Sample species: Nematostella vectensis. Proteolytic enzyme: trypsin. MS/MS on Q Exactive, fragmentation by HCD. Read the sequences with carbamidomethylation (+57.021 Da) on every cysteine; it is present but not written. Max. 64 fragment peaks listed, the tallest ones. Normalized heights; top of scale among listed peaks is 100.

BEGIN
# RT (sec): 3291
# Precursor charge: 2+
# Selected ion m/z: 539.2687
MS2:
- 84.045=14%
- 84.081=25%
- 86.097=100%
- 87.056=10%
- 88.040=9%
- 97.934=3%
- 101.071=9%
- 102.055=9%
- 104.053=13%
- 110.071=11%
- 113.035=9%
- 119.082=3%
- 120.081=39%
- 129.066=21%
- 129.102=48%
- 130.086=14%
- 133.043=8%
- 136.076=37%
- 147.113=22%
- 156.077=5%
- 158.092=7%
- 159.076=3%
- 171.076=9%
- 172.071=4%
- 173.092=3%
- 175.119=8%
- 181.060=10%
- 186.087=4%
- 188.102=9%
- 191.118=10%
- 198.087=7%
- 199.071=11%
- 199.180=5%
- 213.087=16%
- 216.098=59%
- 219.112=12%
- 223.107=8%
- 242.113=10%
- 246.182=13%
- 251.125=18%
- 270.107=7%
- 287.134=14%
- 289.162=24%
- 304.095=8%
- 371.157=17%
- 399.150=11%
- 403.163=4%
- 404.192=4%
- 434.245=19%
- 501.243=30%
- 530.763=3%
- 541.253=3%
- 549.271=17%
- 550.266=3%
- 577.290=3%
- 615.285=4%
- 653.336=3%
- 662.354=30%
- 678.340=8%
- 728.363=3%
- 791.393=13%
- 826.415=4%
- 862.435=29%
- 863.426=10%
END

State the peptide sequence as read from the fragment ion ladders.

The neutral mass of the precursor (m/z 539.2687, 2+) is 1076.523 Da.

y ladder from the C-terminus, baseline water + proton = 19.018:
y1 147.113: +128.095 = K
y2 246.182: +99.069 = V
y4 434.245: +188.063 = a mass that would fit G + M, or S + T
y5 549.271: +115.026 = D
y6 662.354: +113.083 = L/I
y7 791.393: +129.039 = E
y8 862.435: +71.042 = A
Difference between MH+ and the last y ion: 215.10 = a mass that would fit N + T, or Q + S

b series, N-terminal residue first, counted from a proton (1.007):
b2 216.098: +215.091 = a mass that would fit N + T, or Q + S
b3 287.134: +71.036 = A

The steps fix [gap 215.091]AELD[gap 188.063]VK, where a mass stands for residues that they leave open. Each L may be isoleucine.

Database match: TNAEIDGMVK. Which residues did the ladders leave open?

- TN: calculated 215.091, observed 215.091
- GM: calculated 188.062, observed 188.063
Peptide mass: 1076.517 Da (calculated).

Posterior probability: 0.99
Fragment ions:
y1	147.11
y2	246.18
y4	434.25
y5	549.27
y6	662.35
y7	791.39
y8	862.44
b2	216.10
b3	287.13
y1-18	129.10
y1-17	130.09
b2-18	198.09
b2-17	199.07
b3-17	270.11
b4-17	399.15
a2	188.10
NA-28 internal	158.09
NA internal	186.09
DGM internal	304.10
DGMV internal	403.16
Imm-E-18	84.05
Imm-K-17	84.08
Imm-L/I	86.10
Imm-N	87.06
Imm-D	88.04
Imm-E	102.06
Imm-M	104.05